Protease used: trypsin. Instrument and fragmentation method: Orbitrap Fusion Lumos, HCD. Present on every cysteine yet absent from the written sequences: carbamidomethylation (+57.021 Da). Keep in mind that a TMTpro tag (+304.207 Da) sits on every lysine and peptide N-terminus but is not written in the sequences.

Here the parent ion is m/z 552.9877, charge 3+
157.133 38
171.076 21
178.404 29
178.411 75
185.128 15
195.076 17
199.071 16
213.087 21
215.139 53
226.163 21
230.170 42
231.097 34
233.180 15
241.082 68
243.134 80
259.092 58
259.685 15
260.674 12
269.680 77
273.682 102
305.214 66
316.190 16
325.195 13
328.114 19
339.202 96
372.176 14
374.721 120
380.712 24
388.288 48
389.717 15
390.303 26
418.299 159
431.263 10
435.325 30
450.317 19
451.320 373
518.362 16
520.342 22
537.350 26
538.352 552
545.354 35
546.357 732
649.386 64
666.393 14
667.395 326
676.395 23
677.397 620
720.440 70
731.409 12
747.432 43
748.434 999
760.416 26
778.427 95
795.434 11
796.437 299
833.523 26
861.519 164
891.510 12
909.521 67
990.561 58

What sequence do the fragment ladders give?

The precursor at m/z 552.9877, charge 3+, has a neutral mass of 1655.941 Da.

y series from the C-terminal end, starting value H2O + H+ (19.018):
y1 451.320: +432.302 = K(+304.21)
y2 538.352: +87.032 = S
y3 667.395: +129.043 = E
y4 796.437: +129.042 = E
y5 909.521: +113.084 = L/I
What remains between the final y ion and the whole peptide (MH+)? 747.43 = a stretch of undetermined residues

b series read N-terminus first; origin at a proton (1.007):
b1 418.299: +417.292 = L/I with the terminal +304.21
b2 546.357: +128.058 = Q
b3 677.397: +131.040 = M
b4 748.434: +71.037 = A
b5 861.519: +113.085 = L/I
b6 990.561: +129.042 = E
From the final b ion to the whole peptide (MH+ minus water): 648.38 = a stretch of undetermined residues

The peptide matched here is LQMAIEESK; its mass is calculated as 1655.941 Da. The steps do not tell L from I, so the letters chosen there are not shown by the ladders.

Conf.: confident
Annotated peaks:
- 748.434: b4
- 546.357: b2
- 677.397: b3
- 538.352: y2
- 451.320: y1
- 667.395: y3
- 796.437: y4
- 861.519: b5
- 418.299: b1
- 778.427: y4-H2O
- 243.134: int(IE)
- 269.680: y2^2
- 720.440: a4
- 241.082: int(EE-H2O)
- 909.521: y5
- 305.214: whole tag
- 649.386: y3-H2O
- 990.561: b6
- 259.092: int(EE)
- 215.139: int(IE-CO)
- 157.133: int(AI-CO)
- 231.097: int(EE-CO)
- 390.303: a1
- 833.523: a5
- 520.342: y2-H2O
- 226.163: y1^2
- 518.362: a2
- 389.717: y4-H2O^2
- 185.128: int(AI)
- 372.176: int(IEE)
- 325.195: y3-H2O^2
- 891.510: y5-H2O
- 260.674: y2-H2O^2
- 731.409: b4-NH3